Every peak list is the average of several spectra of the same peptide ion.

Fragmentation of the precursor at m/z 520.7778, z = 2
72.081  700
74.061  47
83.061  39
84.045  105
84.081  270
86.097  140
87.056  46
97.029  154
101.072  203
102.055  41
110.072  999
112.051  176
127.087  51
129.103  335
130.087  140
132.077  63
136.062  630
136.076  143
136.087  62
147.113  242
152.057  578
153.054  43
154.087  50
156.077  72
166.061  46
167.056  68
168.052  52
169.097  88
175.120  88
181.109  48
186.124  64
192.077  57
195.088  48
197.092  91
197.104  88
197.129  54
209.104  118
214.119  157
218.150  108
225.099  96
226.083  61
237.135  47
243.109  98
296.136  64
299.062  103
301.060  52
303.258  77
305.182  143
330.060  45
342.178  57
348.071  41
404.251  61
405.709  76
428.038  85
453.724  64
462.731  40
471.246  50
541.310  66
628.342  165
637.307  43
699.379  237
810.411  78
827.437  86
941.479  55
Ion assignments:
y1 147.113
y2 218.150
y3 305.182
y4 404.251
y5 541.310
y6 628.342
y7 699.379
y8 827.437
y9 941.479
y9++ 471.246
b2 214.119
b3 342.178
b6 637.307
y1-H2O 129.103
y1-NH3 130.087
y8-NH3 810.411
y8-NH3++ 405.709
y9-NH3++ 462.731
b2-NH3 197.092
a2 186.124
SH-CO internal 197.104
SH internal 225.099
HV internal 237.135
NQ internal 243.109
ASH internal 296.136
imm. V 72.081
imm. Q-NH3 84.045
imm. K-NH3 84.081
imm. N 87.056
imm. Q 101.072
imm. H 110.072
Best match: VNQASHVSAK (prob. 99%)
Chemical formula: C43H73N15O15
Monoisotopic mass: 1039.5411 Da
Bonds covered: 9 of 9
Source protein: Lactose operon repressor (lacI, P03023)
Protein positions: 24-33

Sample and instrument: Sampled organism(s): Escherichia coli. Peptide fragmentation: HCD.